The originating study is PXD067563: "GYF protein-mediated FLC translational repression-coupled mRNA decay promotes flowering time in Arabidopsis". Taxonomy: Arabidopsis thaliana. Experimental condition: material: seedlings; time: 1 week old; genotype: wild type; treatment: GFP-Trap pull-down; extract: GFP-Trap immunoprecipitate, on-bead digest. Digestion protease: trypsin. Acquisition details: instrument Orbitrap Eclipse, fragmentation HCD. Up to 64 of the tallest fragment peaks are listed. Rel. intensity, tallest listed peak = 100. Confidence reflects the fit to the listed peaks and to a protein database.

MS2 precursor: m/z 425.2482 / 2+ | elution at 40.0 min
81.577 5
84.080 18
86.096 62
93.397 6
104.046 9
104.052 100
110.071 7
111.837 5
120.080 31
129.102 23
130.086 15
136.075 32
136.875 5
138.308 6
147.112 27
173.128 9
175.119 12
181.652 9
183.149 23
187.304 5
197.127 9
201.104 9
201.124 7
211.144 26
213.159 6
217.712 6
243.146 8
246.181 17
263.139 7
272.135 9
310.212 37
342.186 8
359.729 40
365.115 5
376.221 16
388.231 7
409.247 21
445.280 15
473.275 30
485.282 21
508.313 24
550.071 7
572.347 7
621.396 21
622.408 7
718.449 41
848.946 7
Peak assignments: y1+ at 147.112, y2+ at 246.181, y3+ at 409.247, y4+ at 508.313, y5+ at 621.396, y6+ at 718.449, y6++ at 359.729, b3+ at 342.186, y1-H2O+ at 129.102, y1-NH3+ at 130.086, a2+ at 201.104, internal PL-CO at 183.149, internal PL at 211.144, internal LV at 213.159, internal VY at 263.139, internal PLV at 310.212, internal LVY at 376.221, internal PLVY at 473.275, internal PLVYV at 572.347, imm. K-NH3 at 84.080, imm. L/I at 86.096, imm. M at 104.052, imm. Y at 136.075
Interpretation: MPLVYVK (confidence 0.99)
PTMs: none
Chemical formula: C41H68N8O9S
Calculated mass: 848.4830 Da
Error: -1.4 ppm
Explained intensity: 74%
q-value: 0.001
Precursor neutral mass: 848.482 Da
Residues the ladder does not order: none